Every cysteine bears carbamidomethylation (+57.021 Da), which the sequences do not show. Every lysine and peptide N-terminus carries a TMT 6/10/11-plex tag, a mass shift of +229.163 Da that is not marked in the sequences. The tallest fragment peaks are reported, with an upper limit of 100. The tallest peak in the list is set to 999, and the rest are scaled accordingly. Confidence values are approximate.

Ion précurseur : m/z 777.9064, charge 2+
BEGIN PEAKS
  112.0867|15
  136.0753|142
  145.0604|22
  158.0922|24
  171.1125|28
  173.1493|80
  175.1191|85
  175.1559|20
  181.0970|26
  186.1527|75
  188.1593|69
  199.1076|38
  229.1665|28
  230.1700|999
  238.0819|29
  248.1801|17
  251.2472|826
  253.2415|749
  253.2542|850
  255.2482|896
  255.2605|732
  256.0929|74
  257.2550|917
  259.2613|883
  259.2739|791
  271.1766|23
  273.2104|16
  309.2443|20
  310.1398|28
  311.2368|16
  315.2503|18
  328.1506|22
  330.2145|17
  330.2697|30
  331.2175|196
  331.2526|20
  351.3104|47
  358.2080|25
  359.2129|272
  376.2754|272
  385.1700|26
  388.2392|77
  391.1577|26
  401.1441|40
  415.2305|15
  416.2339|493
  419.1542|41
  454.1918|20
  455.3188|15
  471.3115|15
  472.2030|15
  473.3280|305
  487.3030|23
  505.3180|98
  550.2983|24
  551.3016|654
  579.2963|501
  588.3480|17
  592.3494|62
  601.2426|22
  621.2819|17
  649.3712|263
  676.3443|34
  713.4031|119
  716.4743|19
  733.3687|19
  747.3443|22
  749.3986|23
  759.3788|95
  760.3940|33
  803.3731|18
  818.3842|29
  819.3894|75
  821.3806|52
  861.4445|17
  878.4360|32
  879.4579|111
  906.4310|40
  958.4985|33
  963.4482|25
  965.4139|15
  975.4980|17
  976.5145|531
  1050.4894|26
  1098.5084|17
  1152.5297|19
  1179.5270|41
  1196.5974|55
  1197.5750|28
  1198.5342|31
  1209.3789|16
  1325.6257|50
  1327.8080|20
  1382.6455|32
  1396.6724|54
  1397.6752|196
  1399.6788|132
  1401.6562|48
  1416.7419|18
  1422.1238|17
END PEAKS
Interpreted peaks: y1 +K at 376.2754, y2 +E at 505.3180, y3 +S at 592.3494, y4 +G at 649.3712, y6 +TE at 879.4579, y7 +P at 976.5145, y9 +GY at 1196.5974, b1 +E at 359.2129, b2 +G at 416.2339, b3 +Y at 579.2963, b4 +P at 676.3443, b6 +TE at 906.4310, b8 +GS at 1050.4894, b9 +E at 1179.5270, y2-18 at 487.3030, y5-18 at 760.3940, y6-18 at 861.4445, y7-18 at 958.4985, b5-18 at 759.3788, a1 at 331.2175, a2 at 388.2392, a3 at 551.3016, PTE-18 internal at 310.1398, PTE internal at 328.1506, PTEG internal at 385.1700, PTEGS internal at 472.2030, PTEGSE internal at 601.2426, imm. Y at 136.0753, whole tag at 230.1700
Assignment: EGYPTEGSEK - almost certain, 99%
Modifications: only the fixed ones
Calculated monoisotopic mass: 1553.7979 Da
Precursor mass error: +0.2 ppm
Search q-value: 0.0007
Source protein: MRH domain-containing protein (MGAL_10B020092, A0A8B6GV17)
Residues: 552-561
Taxon: Mytilus galloprovincialis
Order not shown by the fragments: T5-E6

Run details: Origin (species): Mytilus galloprovincialis. Sample details: material: oocytes; multiplexed conditions: seawater control, DMSO 1.5 M, ethylene glycol 1.5 M, each cryoprotectant with flash freezing or monitored slow freezing; fraction: 1. Peptides were generated by digestion with trypsin. Acquired on LTQ Orbitrap Elite.